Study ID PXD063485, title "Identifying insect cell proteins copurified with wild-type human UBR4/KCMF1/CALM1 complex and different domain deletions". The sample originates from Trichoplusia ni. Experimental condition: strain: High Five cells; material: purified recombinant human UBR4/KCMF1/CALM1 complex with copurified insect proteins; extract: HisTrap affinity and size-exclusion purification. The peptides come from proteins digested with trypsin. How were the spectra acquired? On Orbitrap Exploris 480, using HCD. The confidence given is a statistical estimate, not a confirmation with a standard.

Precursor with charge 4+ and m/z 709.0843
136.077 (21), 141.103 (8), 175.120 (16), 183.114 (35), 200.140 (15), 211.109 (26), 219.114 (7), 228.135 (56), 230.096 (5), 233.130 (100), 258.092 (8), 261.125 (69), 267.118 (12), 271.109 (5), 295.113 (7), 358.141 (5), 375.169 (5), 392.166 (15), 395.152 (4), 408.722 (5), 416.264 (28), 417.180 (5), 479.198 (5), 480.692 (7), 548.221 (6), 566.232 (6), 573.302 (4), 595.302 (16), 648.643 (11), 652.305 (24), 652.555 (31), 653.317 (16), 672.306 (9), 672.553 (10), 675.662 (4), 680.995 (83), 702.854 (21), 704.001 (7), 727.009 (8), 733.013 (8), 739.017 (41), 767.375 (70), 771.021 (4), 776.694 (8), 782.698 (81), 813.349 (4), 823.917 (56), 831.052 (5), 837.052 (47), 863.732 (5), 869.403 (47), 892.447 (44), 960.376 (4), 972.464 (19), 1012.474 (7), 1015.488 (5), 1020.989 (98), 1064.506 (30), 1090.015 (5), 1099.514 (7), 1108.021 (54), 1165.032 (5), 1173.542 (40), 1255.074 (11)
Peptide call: INPYMSSPC[+57.0215]HIEVC[+57.0215]LSEREDAVAR
Assignment confidence: 0.99
Other possibilities: none
Mods: carbamidomethylation on C9 and carbamidomethylation on C14
Error: +3.1 ppm
Explained intensity: 89%
Backbone bonds with an ion: 16 of 23
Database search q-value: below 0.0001
Neutral mass: 2832.308 Da
Peaks accounted for: y(1) 175.120, y(4) 416.264, y(7)²⁺ 408.722, y(10)²⁺ 573.302, y(11)²⁺ 653.317, y(12)²⁺ 702.854, y(13)²⁺ 767.375, y(14)²⁺ 823.917, y(15)²⁺ 892.447, y(15)³⁺ 595.302, y(16)²⁺ 972.464, y(16)³⁺ 648.643, y(17)²⁺ 1020.989, y(17)³⁺ 680.995, y(18)²⁺ 1064.506, y(19)²⁺ 1108.021, y(19)³⁺ 739.017, y(20)²⁺ 1173.542, y(20)³⁺ 782.698, y(21)²⁺ 1255.074, y(21)³⁺ 837.052, y(22)³⁺ 869.403, y(22)⁴⁺ 652.305, b(2) 228.135, y(9)-NH3 1015.488, y(17)-NH3²⁺ 1012.474, y(19)-NH3²⁺ 1099.514, y(20)-NH3²⁺ 1165.032, b(2)-NH3 211.109, a(2) 200.140, internal PC[+57.0215]-CO 230.096, internal PY-CO 233.130, internal PC[+57.0215] 258.092, internal PY 261.125, internal YM-CO 267.118, internal YM 295.113, internal NPY 375.169, internal PYM 392.166, internal PC[+57.0215]H 395.152, internal PYMS 479.198, internal PYMSS 566.232, Imm-Y 136.077, y(22)⁴⁺ iso1 652.555